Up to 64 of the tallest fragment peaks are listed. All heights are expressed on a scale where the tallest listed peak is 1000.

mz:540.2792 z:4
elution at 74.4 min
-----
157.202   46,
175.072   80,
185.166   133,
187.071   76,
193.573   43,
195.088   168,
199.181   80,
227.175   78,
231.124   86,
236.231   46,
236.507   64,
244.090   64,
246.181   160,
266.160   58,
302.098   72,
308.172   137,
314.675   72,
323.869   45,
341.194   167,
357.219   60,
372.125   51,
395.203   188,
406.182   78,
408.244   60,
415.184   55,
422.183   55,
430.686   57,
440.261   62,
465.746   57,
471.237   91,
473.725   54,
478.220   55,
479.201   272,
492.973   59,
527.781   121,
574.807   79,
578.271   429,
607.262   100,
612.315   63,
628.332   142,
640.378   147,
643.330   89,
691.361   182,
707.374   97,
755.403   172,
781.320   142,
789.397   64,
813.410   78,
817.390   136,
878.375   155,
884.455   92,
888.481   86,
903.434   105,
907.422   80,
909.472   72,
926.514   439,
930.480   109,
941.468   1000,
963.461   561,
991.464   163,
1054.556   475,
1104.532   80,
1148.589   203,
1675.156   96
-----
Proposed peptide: SSSNPHGNPLIIGEDVTVGHK - 0.99
Precursor mass error: +2.9 ppm; Cleavages seen: 11 of 20; Observed mass: 2157.088 Da
Assigned peaks:
- y3, 341.194
- y4, 440.261
- y6, 640.378
- y7, 755.403
- y8, 884.455
- y9, 941.468
- y9^2, 471.237
- y10, 1054.556
- y10^2, 527.781
- b2, 175.072
- b8, 781.320
- b9, 878.375
- b10, 991.464
- b11, 1104.532
- y2-H2O, 266.160
- b3-H2O, 244.090
- b9-H2O^2, 430.686
- a10, 963.461
- int. GED, 302.098
- int. TVGH, 395.203
- int. NPHG, 406.182
- int. IGED, 415.184
Likely co-fragmented peptide: ITRQEIGQIVGC[Carbamidomethyl]SR [z=3] - y3 422.183, y4 479.201, y5 578.271, y6 691.361

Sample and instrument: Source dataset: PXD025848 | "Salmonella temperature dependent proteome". Species of origin: Salmonella enterica subsp. enterica serovar Typhimurium str. 14028S. The sample: strain: 14028s (NCTC 12023); genotype: wild type; material: whole cell lysate; treatment: growth temperature 20 °C; medium: LB medium. Proteolysis was carried out with trypsin. Acquisition was done on Q Exactive.